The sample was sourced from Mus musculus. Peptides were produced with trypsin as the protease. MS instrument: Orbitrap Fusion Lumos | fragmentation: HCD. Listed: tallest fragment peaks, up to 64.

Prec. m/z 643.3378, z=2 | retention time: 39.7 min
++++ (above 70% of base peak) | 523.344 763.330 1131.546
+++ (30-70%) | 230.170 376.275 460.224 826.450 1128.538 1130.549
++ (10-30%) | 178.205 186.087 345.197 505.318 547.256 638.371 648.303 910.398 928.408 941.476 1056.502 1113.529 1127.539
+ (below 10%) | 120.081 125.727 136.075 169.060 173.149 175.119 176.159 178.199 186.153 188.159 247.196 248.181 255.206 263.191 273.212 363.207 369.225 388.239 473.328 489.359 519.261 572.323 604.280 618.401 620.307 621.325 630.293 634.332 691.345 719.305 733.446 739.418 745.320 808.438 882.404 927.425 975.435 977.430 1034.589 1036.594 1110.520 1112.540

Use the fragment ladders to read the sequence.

The precursor has m/z 643.3378 and charge 2+, which gives a neutral mass of 1284.661 Da.

y ladder, starting at 19.018 for water plus a proton, read from the C-terminus:
y1 376.275: +357.257 = K(+229.16)
y2 523.344: +147.069 = F
y3 638.371: +115.027 = D
y4 739.418: +101.047 = T
y5 826.450: +87.032 = S
y6 941.476: +115.026 = D
Last y ion to MH+: 344.19 = D with the terminal +229.16

The b-ion series, read from the N-terminus, with a start of 1.007 (one proton):
b1 345.197: +344.190 = D with the terminal +229.16
b2 460.224: +115.027 = D
b3 547.256: +87.032 = S
b4 648.303: +101.047 = T
b5 763.330: +115.027 = D
b6 910.398: +147.068 = F
What remains between the final b ion and the whole peptide (MH+, less water)? 357.26 = K(+229.16)

Match: [TMT6plex]-DDSTDFK[TMT6plex], calculated mass 1284.660 Da.

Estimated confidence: secure
Labelled peaks: 120.08 imm F | 230.17 intact tag | 345.20 b1 | 376.28 y1 | 460.22 b2 | 519.26 a3 | 523.34 y2 | 547.26 b3 | 620.31 a4 | 630.29 b4-H2O | 634.33 prec-H2O++ | 638.37 y3 | 648.30 b4 | 739.42 y4 | 745.32 b5-H2O | 763.33 b5 | 808.44 y5-H2O | 826.45 y5 | 882.40 a6 | 910.40 b6 | 941.48 y6